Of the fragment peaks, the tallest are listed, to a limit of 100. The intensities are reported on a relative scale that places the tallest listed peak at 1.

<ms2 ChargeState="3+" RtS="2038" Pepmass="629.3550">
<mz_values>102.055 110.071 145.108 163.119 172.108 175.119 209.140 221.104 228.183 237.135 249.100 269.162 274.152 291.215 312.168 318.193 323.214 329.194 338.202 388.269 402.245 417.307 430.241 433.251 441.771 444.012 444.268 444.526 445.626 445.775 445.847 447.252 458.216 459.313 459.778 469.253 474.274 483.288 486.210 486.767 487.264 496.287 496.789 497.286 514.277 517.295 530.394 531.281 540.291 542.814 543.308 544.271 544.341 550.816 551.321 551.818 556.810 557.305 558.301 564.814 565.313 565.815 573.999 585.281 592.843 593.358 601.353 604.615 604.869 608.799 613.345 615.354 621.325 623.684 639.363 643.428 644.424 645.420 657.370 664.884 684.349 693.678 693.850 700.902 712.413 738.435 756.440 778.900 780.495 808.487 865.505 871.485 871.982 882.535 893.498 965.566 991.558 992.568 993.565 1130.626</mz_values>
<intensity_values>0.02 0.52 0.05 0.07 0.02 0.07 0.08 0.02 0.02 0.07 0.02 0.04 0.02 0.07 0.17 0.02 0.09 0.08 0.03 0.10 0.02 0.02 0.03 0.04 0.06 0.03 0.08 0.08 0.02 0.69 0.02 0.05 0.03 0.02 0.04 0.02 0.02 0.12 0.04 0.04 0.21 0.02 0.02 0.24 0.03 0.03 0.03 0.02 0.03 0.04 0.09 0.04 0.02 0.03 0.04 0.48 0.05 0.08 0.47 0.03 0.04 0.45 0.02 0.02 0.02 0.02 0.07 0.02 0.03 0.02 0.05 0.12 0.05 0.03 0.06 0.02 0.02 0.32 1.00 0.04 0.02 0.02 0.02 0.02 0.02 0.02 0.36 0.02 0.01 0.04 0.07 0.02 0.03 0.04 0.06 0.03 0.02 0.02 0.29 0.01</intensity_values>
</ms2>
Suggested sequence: [+144.1021]-K[+144.1021]LDYGQHVVAGTPGR
Posterior probability: 0.99
Mods: an iTRAQ 4-plex tag on the N-terminus and an iTRAQ 4-plex tag on K1
Theoretical neutral mass: 1885.0414 Da
Precursor error: +1.0 ppm
Matched intensity: 62%
Precursor neutral mass: 1885.043 Da
Stretches of unproven order: P13-G14
What each peak is: 175.119 is y1, 329.194 is y3, 430.241 is y4, 487.264 is y5, 558.301 is y6, 657.370 is y7, 756.440 is y8, 893.498 is y9, 447.252 is y9²⁺, 621.325 is y12²⁺, 417.307 is b1, 530.394 is b2, 645.420 is b3, 323.214 is b3²⁺, 808.487 is b4, 865.505 is b5, 433.251 is b5²⁺, 993.565 is b6, 497.286 is b6²⁺, 1130.626 is b7, 565.815 is b7²⁺, 615.354 is b8²⁺, 664.884 is b9²⁺, 312.168 is y3-NH3, 469.253 is y5-H2O, 540.291 is y6-H2O, 639.363 is y7-H2O, 738.435 is y8-H2O, 531.281 is y11-NH3²⁺, 556.810 is b7-H2O²⁺, 557.305 is b7-NH3²⁺, 965.566 is a6, 623.684 is p-NH3³⁺, 209.140 is internal HV-CO, 237.135 is internal HV, 486.210 is internal YGQH, 110.071 is immonium H

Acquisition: The sample material stems from Homo sapiens. Conditions of this sample: strain: HCT116; material: cells; health: colorectal cancer; itraq mix: metastatic clone (116, 117) vs non-metastatic parent clone (114, 115). The proteins were cleaved with trypsin. Note that the instrument was LTQ Orbitrap Velos.